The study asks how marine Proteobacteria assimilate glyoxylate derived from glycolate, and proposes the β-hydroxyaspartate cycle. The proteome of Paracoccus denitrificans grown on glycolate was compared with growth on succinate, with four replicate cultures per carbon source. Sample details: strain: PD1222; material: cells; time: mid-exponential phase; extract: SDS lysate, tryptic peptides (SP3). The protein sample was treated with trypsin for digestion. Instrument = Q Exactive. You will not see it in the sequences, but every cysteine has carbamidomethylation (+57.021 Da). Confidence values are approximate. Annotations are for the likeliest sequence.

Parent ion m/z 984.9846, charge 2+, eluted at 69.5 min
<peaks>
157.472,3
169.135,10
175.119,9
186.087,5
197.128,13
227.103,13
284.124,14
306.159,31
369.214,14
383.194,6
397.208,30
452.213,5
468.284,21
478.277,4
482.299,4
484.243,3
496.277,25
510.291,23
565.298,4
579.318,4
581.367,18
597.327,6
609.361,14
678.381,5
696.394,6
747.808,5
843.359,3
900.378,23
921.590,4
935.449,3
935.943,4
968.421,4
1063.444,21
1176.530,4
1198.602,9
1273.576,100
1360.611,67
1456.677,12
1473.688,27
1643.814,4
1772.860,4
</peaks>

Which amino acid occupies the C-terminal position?
Arginine (R).

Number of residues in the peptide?
Number of residues: 20.

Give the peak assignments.
* 175.119 = y1
* 306.159 = y2
* 843.359 = y9
* 900.378 = y10
* 1063.444 = y11
* 1176.530 = y12
* 1273.576 = y13
* 1360.611 = y14
* 1473.688 = y15
* 1643.814 = y17
* 1772.860 = y18
* 935.449 = y19^2
* 197.128 = b2
* 383.194 = b4
* 496.277 = b5
* 609.361 = b6
* 696.394 = b7
* 1456.677 = y15-NH3
* 678.381 = b7-H2O
* 169.135 = a2
* 468.284 = a5
* 581.367 = a6
* 227.103 = int(PE)
* 284.124 = int(PEG)
* 397.208 = int(PEGL)
* 510.291 = int(PEGLL)
* 597.327 = int(PEGLLS)
* 935.943 = y19^2 13C

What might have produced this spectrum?
VPEGLLSPIYGGGGGGHDMR
Certainty: confident

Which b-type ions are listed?
b2, b4, b5, b6 and b7.

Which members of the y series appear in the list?
y1, y2, y9, y10, y11, y12, y13, y14, y15, y17, y18 and y19.